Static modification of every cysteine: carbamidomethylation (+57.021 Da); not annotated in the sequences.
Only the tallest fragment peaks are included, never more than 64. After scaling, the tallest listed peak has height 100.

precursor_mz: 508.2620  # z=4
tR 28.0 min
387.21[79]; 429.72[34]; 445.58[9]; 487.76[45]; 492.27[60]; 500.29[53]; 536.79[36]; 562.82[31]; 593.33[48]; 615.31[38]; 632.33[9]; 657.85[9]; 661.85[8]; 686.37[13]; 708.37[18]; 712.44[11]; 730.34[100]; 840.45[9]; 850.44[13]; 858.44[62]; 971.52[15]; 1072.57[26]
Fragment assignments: y3+ +PDR (387.21); y4+ +L (500.29); y5+ +D (615.31); y6+ +D (730.34); y7+ +K (858.44); y7++ (429.72); y8+ +L (971.52); y9+ +T (1072.57); y9++ (536.79); y10++ +I (593.33); y11++ +E (657.85); b13++ (708.37); y15-H2O++ (840.45)
Candidate peptides:
1) M(+15.99)GKPGQTEITLKDDLPDR, probability 99%
Modifications: oxidation on M1 | Chemical formula: C85H144N24O31S | Bonds covered: 9 of 17 | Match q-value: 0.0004 | Order not shown by the fragments: M1-T7, P16-R18

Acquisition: The sample was sourced from Arabidopsis thaliana. Experimental condition: strain: Col-0; time: 2.5 weeks growth; medium: soil, 16 hour photoperiod. Proteins were cut into peptides with trypsin. Run on Q Exactive.